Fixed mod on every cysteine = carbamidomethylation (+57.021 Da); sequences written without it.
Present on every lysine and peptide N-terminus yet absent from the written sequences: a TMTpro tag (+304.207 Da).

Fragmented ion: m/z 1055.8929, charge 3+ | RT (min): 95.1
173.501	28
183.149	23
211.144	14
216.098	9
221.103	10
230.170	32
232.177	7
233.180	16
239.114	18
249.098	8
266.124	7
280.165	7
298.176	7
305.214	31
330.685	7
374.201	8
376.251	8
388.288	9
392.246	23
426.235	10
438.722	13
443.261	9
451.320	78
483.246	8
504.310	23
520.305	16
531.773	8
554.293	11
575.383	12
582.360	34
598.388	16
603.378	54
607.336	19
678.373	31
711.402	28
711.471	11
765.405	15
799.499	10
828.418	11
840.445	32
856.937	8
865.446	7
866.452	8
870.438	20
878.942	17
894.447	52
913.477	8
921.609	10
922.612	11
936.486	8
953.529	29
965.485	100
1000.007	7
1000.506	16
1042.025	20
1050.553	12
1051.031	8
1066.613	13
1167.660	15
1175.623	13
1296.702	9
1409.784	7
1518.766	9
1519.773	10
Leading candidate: SQSASEAPLSQQHTLETLLEEMK 0.99
Elemental formula: C123[13C]14H227N31[15N]4O47S; Calculated monoisotopic mass: 3164.6520 Da; Intensity explained: 67%; Bonds covered: 19 of 22; Neutral mass: 3164.657 Da; Order not shown by the fragments: P8-L9, S10-Q12
Peak identities:
173.501	28 [?]
183.149	23 [internal-PL-CO]
211.144	14 [internal-PL]
216.098	9 [internal-QS]
221.103	10 [internal-HT-H2O]
230.170	32 [?]
232.177	7 [?]
233.180	16 [?]
239.114	18 [internal-HT]
249.098	8 [?]
266.124	7 [internal-QH]
280.165	7 [internal-PLS-H2O]
298.176	7 [internal-PLS]
305.214	31 [tag ion]
330.685	7 [?]
374.201	8 [?]
376.251	8 [?]
388.288	9 [?]
392.246	23 [b1]
426.235	10 [internal-PLSQ]
438.722	13 [?]
443.261	9 [?]
451.320	78 [y1]
483.246	8 [?]
504.310	23 [?]
520.305	16 [b2]
531.773	8 [?]
554.293	11 [internal-PLSQQ]
575.383	12 [?]
582.360	34 [y2]
598.388	16 [?]
603.378	54 [?]
607.336	19 [b3]
678.373	31 [b4]
711.402	28 [y3]
711.471	11 [?]
765.405	15 [b5]
799.499	10 [?]
828.418	11 [b13(2+)]
840.445	32 [y4]
856.937	8 [?]
865.446	7 [?]
866.452	8 [a6]
870.438	20 [?]
878.942	17 [b14(2+)]
894.447	52 [b6]
913.477	8 [?]
921.609	10 [?]
922.612	11 [?]
936.486	8 [?]
953.529	29 [y5]
965.485	100 [b7]
1000.007	7 [b16(2+)]
1000.506	16 [b16(2+) iso1]
1042.025	20 [b17-NH3(2+)]
1050.553	12 [?]
1051.031	8 [?]
1066.613	13 [y6]
1167.660	15 [y7]
1175.623	13 [b9]
1296.702	9 [y8]
1409.784	7 [y9]
1518.766	9 [b12]
1519.773	10 [b12 iso1]

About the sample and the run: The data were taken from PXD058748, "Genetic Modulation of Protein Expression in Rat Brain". In terms of species, the sample is from Rattus norvegicus. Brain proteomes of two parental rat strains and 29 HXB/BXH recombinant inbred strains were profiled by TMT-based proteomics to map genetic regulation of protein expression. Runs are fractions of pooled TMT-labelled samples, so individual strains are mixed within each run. Sample conditions: material: whole brain. Protein digestion was performed with trypsin. Instrument: Orbitrap Fusion (fragmentation by HCD).